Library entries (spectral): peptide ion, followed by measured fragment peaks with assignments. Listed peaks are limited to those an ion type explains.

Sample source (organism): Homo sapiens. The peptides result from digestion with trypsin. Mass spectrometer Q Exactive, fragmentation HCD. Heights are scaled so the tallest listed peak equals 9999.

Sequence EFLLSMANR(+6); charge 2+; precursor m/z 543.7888
[102.056, 740] a1;[104.054, 572] immonium M;[120.081, 5722] immonium F;[173.129, 372] int(LS-CO)
[181.139, 1507] y1;[199.181, 1260] int(LL-CO);[201.124, 424] int(LS);[227.177, 567] int(LL)
[249.124, 5419] a2;[259.108, 1345] b2-H2O;[277.119, 3960] b2;[278.155, 495] y2-NH3
[295.182, 594] y2;[332.167, 375] int(LSM);[349.193, 637] y6²⁺;[366.219, 1246] y3
[372.193, 1156] b3-H2O;[390.201, 942] b3;[497.261, 1828] y4;[566.277, 463] y5-H2O
[567.266, 483] y5-NH3;[584.294, 9999] y5;[697.378, 5512] y6;[810.463, 3903] y7
Certainty: near certain, 99%

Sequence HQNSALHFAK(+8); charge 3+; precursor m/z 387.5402
[101.072, 548] immonium Q;[110.072, 9999] immonium H;[120.081, 1225] immonium F;[137.116, 1824] y1-H2O
[155.128, 1825] y1;[225.099, 1193] b4-H2O²⁺;[226.164, 746] y2;[234.103, 543] b4²⁺
[249.099, 524] b2-NH3;[255.651, 987] y4²⁺;[266.125, 1048] b2;[362.157, 638] b3-H2O
[373.235, 1378] y3;[394.695, 983] b7²⁺;[398.220, 386] int(LHF);[449.192, 686] b4-H2O
[467.200, 805] b4;[510.298, 1356] y4;[520.223, 574] b5-H2O;[538.237, 930] b5
[623.378, 468] y5;[651.327, 1227] b6
Certainty: near certain, 99%

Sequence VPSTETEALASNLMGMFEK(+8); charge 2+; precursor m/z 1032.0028
[120.081, 4089] immonium F;[137.117, 2457] y1-H2O;[155.128, 3325] y1;[157.097, 1994] int(PS-CO)
[167.082, 1626] int(PS-H2O);[169.134, 6113] a2;[185.093, 2612] int(PS);[197.129, 4973] b2
[231.098, 1644] int(TE);[266.154, 3064] b3-H2O;[268.130, 2995] int(PST-H2O);[284.166, 3281] b3
[286.141, 2274] int(PST);[367.198, 1992] b4-H2O;[385.212, 1701] b4;[415.183, 6059] int(PSTE)
[431.240, 5971] y3;[514.255, 2824] b5;[516.228, 1539] int(PSTET);[619.302, 8866] y5
[645.273, 3291] int(PSTETE);[744.339, 2414] b7;[750.343, 4514] y6;[815.374, 3154] b8
[928.456, 1697] b9;[977.462, 1781] y8;[982.467, 1570] y18²⁺;[982.963, 2395] y18²⁺ iso1
[1064.505, 6845] y9;[1135.534, 9999] y10;[1248.618, 5292] y11;[1319.665, 5688] y12
[1448.673, 2654] y13;[1449.679, 3012] y13 iso1;[1549.718, 4126] y14
Certainty: near certain, 99%

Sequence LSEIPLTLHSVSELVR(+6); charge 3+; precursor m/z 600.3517
[102.056, 2047] immonium E;[110.072, 3315] immonium H;[173.129, 2981] a2;[181.140, 1399] y1
[183.113, 2627] b2-H2O;[183.150, 1560] int(IP-CO);[201.123, 3252] b2;[211.145, 1554] int(IP)
[215.139, 2096] int(LT);[217.083, 873] int(SE);[294.181, 926] int(PLT-H2O);[312.156, 4055] b3-H2O
[312.192, 1838] int(PLT);[330.168, 2442] b3;[466.768, 2175] y8²⁺;[573.830, 1396] y10²⁺
[609.368, 1074] y5;[678.904, 9999] y12²⁺;[708.427, 961] y6;[795.469, 4660] y7
[932.530, 4646] y8;[1045.600, 1211] y9;[1146.636, 903] y10;[1259.717, 1240] y11
[1356.775, 1060] y12
Certainty: near certain, 99%